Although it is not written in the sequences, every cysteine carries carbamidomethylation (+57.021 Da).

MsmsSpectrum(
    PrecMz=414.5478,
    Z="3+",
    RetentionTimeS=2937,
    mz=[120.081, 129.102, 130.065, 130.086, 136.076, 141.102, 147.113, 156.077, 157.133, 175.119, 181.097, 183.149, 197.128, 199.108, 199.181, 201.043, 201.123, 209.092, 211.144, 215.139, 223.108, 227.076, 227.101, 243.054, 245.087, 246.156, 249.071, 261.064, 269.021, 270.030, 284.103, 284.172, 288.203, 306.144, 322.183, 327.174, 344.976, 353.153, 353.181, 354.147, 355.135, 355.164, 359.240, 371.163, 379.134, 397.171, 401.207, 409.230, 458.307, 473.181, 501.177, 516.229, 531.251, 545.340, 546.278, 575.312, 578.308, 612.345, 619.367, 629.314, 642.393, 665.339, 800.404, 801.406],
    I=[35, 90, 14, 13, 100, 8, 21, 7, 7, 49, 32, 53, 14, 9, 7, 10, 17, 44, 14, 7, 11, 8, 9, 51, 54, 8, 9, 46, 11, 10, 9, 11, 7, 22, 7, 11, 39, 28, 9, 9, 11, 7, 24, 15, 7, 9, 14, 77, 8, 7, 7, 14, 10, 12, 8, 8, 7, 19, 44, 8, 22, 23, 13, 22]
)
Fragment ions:
175.119  y1
288.203  y2
359.240  y3
458.307  y4
545.340  y5
642.393  y6
501.177  b4
473.181  a4
Candidate: SEM(ox)HVPSVALR (fairly high, 90%)
Formula: C52H88N16O17S
Calculated monoisotopic mass: 1240.6234 Da
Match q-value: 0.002
From protein: Phosphatidylinositol 4,5-bisphosphate 3-kinase catalytic subunit delta isoform (PIK3CD, O00329)
Position in protein: 653-663
Observed mass: 1240.622 Da
Order not fixed by the main ion series: S1-H4

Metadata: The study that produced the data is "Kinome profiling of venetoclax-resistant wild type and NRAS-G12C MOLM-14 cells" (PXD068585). The sample was prepared from Homo sapiens. The protease here was trypsin. Instrument used: Q Exactive HF. Fragmentation used: HCD.